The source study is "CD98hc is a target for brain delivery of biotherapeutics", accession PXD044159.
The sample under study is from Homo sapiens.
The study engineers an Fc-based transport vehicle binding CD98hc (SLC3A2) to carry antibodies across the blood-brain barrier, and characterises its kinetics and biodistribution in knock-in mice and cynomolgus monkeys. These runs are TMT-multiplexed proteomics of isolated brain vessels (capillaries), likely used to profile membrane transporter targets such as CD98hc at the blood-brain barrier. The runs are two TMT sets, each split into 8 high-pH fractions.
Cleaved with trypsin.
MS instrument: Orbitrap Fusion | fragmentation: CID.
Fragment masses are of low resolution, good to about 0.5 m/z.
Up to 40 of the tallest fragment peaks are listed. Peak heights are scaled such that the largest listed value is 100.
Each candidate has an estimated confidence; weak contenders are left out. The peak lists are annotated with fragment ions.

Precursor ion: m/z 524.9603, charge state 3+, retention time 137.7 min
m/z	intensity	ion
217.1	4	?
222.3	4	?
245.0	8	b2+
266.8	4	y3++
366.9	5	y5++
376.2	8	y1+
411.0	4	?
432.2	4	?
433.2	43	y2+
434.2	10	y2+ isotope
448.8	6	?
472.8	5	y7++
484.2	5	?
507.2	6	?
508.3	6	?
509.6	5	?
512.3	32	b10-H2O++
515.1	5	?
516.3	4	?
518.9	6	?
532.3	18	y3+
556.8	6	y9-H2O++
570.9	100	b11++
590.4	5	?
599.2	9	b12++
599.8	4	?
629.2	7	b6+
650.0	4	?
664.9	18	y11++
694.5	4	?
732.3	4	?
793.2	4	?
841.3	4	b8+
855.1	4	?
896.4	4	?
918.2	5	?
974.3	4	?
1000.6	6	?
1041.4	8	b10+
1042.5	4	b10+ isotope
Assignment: DEPTGEVLSLVGK[TMT6plex] (confidence 99%)
Chemical formula: C66[13C]4H118N15[15N]O24
Calculated monoisotopic mass: 1571.8609 Da
Precursor mass error: -1.2 ppm
Matched intensity: 72%
Residues the ladder does not order: D1-E2, P3-E6, V7-L8, S9-L10